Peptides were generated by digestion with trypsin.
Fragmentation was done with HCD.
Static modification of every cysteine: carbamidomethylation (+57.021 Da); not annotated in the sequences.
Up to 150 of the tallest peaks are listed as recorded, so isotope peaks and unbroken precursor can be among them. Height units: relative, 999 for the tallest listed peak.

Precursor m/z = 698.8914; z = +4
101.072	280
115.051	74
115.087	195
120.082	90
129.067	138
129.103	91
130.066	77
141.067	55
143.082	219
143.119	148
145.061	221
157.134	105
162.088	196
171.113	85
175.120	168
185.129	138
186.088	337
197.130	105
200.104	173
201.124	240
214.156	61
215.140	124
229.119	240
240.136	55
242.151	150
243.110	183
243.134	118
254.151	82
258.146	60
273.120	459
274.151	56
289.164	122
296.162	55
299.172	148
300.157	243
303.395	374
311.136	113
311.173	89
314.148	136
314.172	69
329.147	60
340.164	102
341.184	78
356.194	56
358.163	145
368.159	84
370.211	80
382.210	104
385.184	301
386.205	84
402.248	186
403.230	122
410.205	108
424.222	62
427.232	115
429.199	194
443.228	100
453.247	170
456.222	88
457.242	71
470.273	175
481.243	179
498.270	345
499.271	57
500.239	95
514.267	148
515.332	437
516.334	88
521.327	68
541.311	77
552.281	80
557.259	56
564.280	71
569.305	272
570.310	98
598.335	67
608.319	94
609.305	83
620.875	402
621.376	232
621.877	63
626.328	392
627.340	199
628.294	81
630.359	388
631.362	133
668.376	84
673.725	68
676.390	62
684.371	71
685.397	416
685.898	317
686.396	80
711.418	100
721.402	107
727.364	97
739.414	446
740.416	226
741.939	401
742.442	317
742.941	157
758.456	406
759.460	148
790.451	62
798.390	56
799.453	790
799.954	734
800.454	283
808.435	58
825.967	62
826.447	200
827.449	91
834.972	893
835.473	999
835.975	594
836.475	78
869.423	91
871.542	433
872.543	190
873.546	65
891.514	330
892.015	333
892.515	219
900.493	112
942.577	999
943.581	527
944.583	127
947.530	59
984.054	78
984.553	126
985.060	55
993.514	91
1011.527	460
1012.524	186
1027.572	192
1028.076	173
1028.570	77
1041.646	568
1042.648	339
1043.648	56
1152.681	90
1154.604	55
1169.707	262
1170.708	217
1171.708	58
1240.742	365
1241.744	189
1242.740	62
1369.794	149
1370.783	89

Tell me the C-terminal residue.
The residue is arginine (R).

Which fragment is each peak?
y1 at 175.120, y2 at 289.164, y3 at 402.248, y4 at 515.332, y5 at 630.359, y6 at 758.456, y7 at 871.542, y8 at 942.577, y9 at 1041.646, y9^2 at 521.327, y10 at 1169.707, y11 at 1240.742, y11^2 at 620.875, y12 at 1369.794, y12^2 at 685.397, y13^2 at 741.939, y14^2 at 799.453, y15^2 at 834.972, y16^2 at 891.514, y18^2 at 984.054, y19^2 at 1027.572, b2 at 143.082, b3 at 200.104, b5 at 385.184, b6 at 498.270, b7 at 569.305, b8 at 626.328, b9 at 739.414, b10 at 826.447, b12 at 1011.527, y10-NH3 at 1152.681, y12-H2O^2 at 676.390, y14-H2O^2 at 790.451, y15-H2O^2 at 825.967, b5-NH3 at 368.159, b6-NH3 at 481.243, b7-NH3 at 552.281, b8-H2O at 608.319, b8-NH3 at 609.305, b9-H2O at 721.402, b10-H2O at 808.435, b12-H2O at 993.514, a2 at 115.087, a6 at 470.273, a7 at 541.311, a8 at 598.335, a9 at 711.418, internal-GG at 115.051, internal-AG at 129.067, internal-GI-CO at 143.119, internal-SG at 145.061, internal-IA-CO at 157.134, internal-GI at 171.113, internal-IA at 185.129, internal-GQ at 186.088, internal-IS at 201.124, internal-QI-CO at 214.156, internal-LE-CO at 215.140, internal-DL at 229.119, internal-GIS-H2O at 240.136, internal-QI at 242.151, internal-GGQ at 243.110, internal-LE at 243.134, internal-GIS at 258.146, internal-SGQ at 273.120, internal-LEA-H2O at 296.162, internal-GQI at 299.172, internal-LAD at 300.157, internal-EAQ-H2O at 311.136, internal-AGGQ at 314.148, internal-LEA at 314.172, internal-EAQ at 329.147, internal-GGQI at 356.194, internal-DLE at 358.163, internal-GQIA at 370.211, internal-ISGQ at 386.205, internal-ADLE at 429.199, Imm-Q at 101.072, b6 iso1 at 499.271, y4 iso1 at 516.334, b7 iso1 at 570.310, y11^2 iso1 at 621.376, y11^2 iso2 at 621.877, y5 iso1 at 631.362, y12^2 iso1 at 685.898, y12^2 iso2 at 686.396, b9 iso1 at 740.416, y13^2 iso1 at 742.442, y13^2 iso2 at 742.941, y6 iso1 at 759.460, y14^2 iso1 at 799.954, y14^2 iso2 at 800.454, b10 iso1 at 827.449, y15^2 iso1 at 835.473, y15^2 iso2 at 835.975, y15^2 iso3 at 836.475, y7 iso1 at 872.543, y7 iso2 at 873.546, y16^2 iso1 at 892.015, y16^2 iso2 at 892.515, y8 iso1 at 943.581, y8 iso2 at 944.583, y18^2 iso1 at 984.553, y18^2 iso2 at 985.060, b12 iso1 at 1012.524, y19^2 iso1 at 1028.076, y19^2 iso2 at 1028.570, y9 iso1 at 1042.648, y9 iso2 at 1043.648, y10 iso1 at 1170.708, y10 iso2 at 1171.708, y11 iso1 at 1241.744, y11 iso2 at 1242.740

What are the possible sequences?
  AAGGQIAGISGQLADLEAQVALKDLLNR	0.99